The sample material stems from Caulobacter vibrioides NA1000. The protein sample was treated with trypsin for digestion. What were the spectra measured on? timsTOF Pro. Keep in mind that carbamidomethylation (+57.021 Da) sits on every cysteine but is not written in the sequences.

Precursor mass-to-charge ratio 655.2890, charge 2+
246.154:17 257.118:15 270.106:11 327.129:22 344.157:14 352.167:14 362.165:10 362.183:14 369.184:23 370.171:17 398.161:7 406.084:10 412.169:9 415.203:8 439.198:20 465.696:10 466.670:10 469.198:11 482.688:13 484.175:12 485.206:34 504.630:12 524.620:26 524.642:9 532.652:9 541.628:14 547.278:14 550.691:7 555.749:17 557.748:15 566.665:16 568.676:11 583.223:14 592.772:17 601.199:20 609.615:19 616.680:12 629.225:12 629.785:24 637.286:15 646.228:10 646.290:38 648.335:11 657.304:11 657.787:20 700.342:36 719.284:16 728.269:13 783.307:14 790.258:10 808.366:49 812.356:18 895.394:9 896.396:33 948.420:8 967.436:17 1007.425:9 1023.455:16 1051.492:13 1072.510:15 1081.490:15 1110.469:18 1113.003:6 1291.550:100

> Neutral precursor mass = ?
Take the m/z, subtract 1.00728, multiply what remains by 2, and you get 1308.563 Da.

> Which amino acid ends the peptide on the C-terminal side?
That is arginine (R).

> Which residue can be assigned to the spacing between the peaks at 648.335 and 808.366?
gap=160.031; residue=cysteine (C) with carbamidomethylation; residue mass=160.031

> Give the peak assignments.
246.154: y2+; 547.278: y5+; 648.335: y6+; 808.366: y7+; 895.394: y8+; 1023.455: y10+; 1110.469: y11+; 555.749: y11++; 344.157: b4+; 439.198: y8-H2O++; 948.420: y9-H2O+; 270.106: b3-NH3+; 327.129: b4-NH3+; 398.161: b5-NH3+; 485.206: b6-NH3+; 646.290: p-H2O++

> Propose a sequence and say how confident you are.
QASGASCTVSDAR
Chance of being right: 99%

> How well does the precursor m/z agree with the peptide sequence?
Error in ppm: -7.2 (calculated m/z 655.2937).